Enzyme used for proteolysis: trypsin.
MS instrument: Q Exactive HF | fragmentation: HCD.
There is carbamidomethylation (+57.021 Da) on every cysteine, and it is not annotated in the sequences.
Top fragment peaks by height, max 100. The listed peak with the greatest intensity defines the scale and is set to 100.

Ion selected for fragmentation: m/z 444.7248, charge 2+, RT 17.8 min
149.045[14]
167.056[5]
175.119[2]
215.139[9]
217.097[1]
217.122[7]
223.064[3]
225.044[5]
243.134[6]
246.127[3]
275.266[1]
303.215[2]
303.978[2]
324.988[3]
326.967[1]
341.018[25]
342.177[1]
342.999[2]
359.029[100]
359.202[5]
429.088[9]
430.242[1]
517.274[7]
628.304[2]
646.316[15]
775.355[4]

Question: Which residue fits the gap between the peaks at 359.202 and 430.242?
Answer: Here the gap is 71.040, a match for alanine (A) with its residue mass of 71.037.

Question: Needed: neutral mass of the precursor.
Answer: Multiplying (m/z − 1.00728) by 2 gives a neutral mass of 887.435 Da.

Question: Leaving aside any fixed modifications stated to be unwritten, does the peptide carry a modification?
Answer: No reportable modification.

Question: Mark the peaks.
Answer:
175.119  y1
215.139  a2
243.134  b2
342.177  y3-NH3
359.202  y3
430.242  y4
517.274  y5
628.304  y6-H2O
646.316  y6
775.355  y7

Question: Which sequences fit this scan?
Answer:
1. LEESAPSR - confident